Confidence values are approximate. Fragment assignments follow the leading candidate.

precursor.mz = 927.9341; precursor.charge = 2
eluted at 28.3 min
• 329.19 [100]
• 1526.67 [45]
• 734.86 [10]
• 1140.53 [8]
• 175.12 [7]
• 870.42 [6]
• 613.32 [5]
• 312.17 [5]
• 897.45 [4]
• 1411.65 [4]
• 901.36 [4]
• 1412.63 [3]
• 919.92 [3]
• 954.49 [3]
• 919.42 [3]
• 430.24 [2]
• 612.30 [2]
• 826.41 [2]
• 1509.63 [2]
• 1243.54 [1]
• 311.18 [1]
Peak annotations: {"y1": 175.12, "y3": 329.19, "y6": 612.30, "y10": 954.49, "y12(2+)": 613.32, "y15(2+)": 734.86, "y18(2+)": 870.42, "b9": 901.36, "b13": 1243.54, "b15": 1411.65, "b16": 1526.67, "y3-NH3": 312.17, "b16-NH3": 1509.63, "precursor-NH3(2+)": 919.42, "precursor-NH3(2+) 13C": 919.92}
Sequences that fit:
- DVGDAGDRDGTALPADPGR, probability 90%
Molecular formula: C74H119N25O31; Calculated mass: 1853.8504 Da; Precursor mass error: +1.8 ppm; Bond coverage: 8 of 18; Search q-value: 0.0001; Protein match: Polysaccharide biosynthesis protein with aminopeptidase-like domain (FRAAL6242, Q0RCG0); Protein positions: 28-46; Measured neutral mass: 1853.854 Da; Order not shown by the fragments: V2-D4, A5-D7, R8-D9, G10-L13, P14-A15, P17-G18

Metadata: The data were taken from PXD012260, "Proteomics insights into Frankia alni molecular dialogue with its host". Source organism: Frankia alni ACN14a. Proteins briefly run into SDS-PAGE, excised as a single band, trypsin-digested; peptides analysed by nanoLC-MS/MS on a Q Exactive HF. Sample details: strain: ACN14a. Protein cleavage by trypsin.